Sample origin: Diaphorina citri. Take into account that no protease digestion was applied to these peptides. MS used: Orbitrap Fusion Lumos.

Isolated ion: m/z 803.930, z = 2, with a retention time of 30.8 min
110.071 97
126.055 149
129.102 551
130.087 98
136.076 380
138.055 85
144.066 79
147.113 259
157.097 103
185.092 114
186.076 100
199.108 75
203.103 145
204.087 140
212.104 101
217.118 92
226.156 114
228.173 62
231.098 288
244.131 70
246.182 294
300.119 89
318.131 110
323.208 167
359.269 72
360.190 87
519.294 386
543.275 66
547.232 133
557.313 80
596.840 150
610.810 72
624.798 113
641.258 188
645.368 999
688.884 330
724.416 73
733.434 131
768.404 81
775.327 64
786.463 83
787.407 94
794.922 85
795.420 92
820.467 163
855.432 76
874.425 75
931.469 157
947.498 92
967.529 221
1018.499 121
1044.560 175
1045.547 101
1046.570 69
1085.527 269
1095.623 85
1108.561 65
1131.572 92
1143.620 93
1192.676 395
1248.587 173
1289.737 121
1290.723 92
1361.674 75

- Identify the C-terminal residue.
  Lysine, written K.

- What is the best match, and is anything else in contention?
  {"TESPPKFSPNYIVK": "99%"}

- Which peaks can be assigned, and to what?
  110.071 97 n/a
126.055 149 n/a
129.102 551 y1-H2O
130.087 98 y1-NH3
136.076 380 imm Y
138.055 85 n/a
144.066 79 n/a
147.113 259 y1
157.097 103 int SP-CO
185.092 114 int SP
186.076 100 n/a
199.108 75 n/a
203.103 145 a2
204.087 140 n/a
212.104 101 int PN
217.118 92 n/a
226.156 114 int PK
228.173 62 y2-H2O
231.098 288 b2
244.131 70 n/a
246.182 294 y2
300.119 89 b3-H2O
318.131 110 b3
323.208 167 int PPK
359.269 72 y3
360.190 87 n/a
519.294 386 n/a
543.275 66 b10++
547.232 133 n/a
557.313 80 int PPKFS
596.840 150 y10++
610.810 72 n/a
624.798 113 b11++
641.258 188 n/a
645.368 999 y11++
688.884 330 y12++
724.416 73 n/a
733.434 131 y6
768.404 81 n/a
775.327 64 n/a
786.463 83 n/a
787.407 94 b7
794.922 85 parent-H2O++
795.420 92 parent-NH3++
820.467 163 y7
855.432 76 n/a
874.425 75 b8
931.469 157 n/a
947.498 92 n/a
967.529 221 y8
1018.499 121 n/a
1044.560 175 n/a
1045.547 101 n/a
1046.570 69 n/a
1085.527 269 b10
1095.623 85 y9
1108.561 65 n/a
1131.572 92 n/a
1143.620 93 n/a
1192.676 395 y10
1248.587 173 b11
1289.737 121 y11
1290.723 92 n/a
1361.674 75 b12

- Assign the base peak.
  mz=645.368; ion=y11++; description=the last 11 residues (PPKFSPNYIVK), charge 2+

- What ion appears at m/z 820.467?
  The ion y7 gives the peak at m/z 820.467; it corresponds to the last 7 residues (SPNYIVK), charge 1+.

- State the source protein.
  Cysteine proteinase COT44-like (LOC103506723, A0A1S3CWP8), residues 12 to 25.

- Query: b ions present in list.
  b2, b3, b7, b8, b10, b11 and b12.